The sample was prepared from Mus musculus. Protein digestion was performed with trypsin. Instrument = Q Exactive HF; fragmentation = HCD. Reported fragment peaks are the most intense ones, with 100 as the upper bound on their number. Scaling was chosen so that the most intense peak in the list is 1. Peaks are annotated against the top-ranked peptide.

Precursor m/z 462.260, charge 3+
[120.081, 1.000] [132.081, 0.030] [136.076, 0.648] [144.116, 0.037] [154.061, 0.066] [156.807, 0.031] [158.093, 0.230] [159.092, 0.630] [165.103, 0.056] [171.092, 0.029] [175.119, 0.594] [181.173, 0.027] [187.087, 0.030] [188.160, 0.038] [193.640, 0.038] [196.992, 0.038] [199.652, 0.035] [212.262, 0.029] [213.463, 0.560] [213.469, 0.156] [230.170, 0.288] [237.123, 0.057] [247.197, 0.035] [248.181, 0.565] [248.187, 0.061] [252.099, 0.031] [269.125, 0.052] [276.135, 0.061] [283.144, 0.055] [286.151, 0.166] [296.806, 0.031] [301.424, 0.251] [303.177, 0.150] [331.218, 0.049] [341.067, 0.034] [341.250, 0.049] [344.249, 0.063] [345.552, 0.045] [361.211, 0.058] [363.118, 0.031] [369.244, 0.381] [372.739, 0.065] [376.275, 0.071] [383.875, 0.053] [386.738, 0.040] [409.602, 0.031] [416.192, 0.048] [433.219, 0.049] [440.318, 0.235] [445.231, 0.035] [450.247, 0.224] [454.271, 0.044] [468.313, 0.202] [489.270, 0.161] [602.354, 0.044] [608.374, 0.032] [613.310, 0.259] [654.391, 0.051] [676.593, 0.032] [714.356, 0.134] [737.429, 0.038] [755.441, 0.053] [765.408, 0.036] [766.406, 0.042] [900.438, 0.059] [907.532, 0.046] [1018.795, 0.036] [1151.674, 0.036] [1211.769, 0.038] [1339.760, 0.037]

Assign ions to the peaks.
120.081 -> imm. F; 136.076 -> imm. Y; 159.092 -> imm. W; 175.119 -> y1; 230.170 -> cleaved tag; 613.310 -> y4; 158.093 -> y1-NH3; 450.247 -> y3; 468.313 -> b2-NH3; 286.151 -> y2-NH3; 303.177 -> y2; 714.356 -> y5; 276.135 -> internal-FQ; 900.438 -> y6; 755.441 -> b4-NH3; 654.391 -> b3-NH3; 433.219 -> y3-NH3; 386.738 -> b4^2+; 193.640 -> b1^2+

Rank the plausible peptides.
[+229.1629]-RVWTYFQR
ID confidence: confident

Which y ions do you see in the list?
y1, y2, y3, y4, y5 and y6.